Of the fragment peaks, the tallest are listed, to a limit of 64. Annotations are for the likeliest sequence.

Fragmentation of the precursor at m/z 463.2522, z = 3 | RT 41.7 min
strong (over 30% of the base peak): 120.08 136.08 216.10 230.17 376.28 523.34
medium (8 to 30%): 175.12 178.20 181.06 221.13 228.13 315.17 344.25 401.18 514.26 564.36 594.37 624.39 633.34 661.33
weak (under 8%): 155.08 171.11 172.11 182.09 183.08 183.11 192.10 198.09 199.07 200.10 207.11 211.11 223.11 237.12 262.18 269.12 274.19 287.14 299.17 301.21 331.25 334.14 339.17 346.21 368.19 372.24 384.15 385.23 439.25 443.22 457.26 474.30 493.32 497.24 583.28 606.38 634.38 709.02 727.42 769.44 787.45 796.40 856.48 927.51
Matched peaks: 376.28: y1; 136.08: Y immonium; 523.34: y2; 120.08: F immonium; 216.10: b2; 230.17: whole tag; 624.39: y3; 514.26: b5; 228.13: int QV; 315.17: b3; 856.48: y5-H2O; 269.12: int QAS-H2O; 769.44: y4-H2O; 927.51: y6-H2O; 299.17: int VQA; 787.45: y4; 200.10: int QA; 262.18: y2++; 199.07: b2-NH3; 606.38: y3-H2O; 443.22: b4; 497.24: b5-NH3; 198.09: b2-H2O; 583.28: b6-H2O; 172.11: int QA-CO; 287.14: int QAS; 385.23: y4-H2O++
Proposed sequence: SQVQASYTFK(tmt) (very strong, 99%)
Formula: C60[13C]4H99N14[15N]O19; Precursor error: +0.1 ppm; Backbone bonds with an ion: 8 of 9; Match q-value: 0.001; Measured neutral mass: 1386.735 Da

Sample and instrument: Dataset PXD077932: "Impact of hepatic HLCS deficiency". The sample under study is from Mus musculus. Recorded for this sample: run type: fraction series; material: liver; genotype: Hlcs floxed; time: 24 h fasted; tmt mix: eGFP-injected control and iCre-injected Hlcs liver knockout; fraction: 16. The proteins underwent trypsin digestion. Instrument: Orbitrap Fusion Lumos; fragmentation: HCD.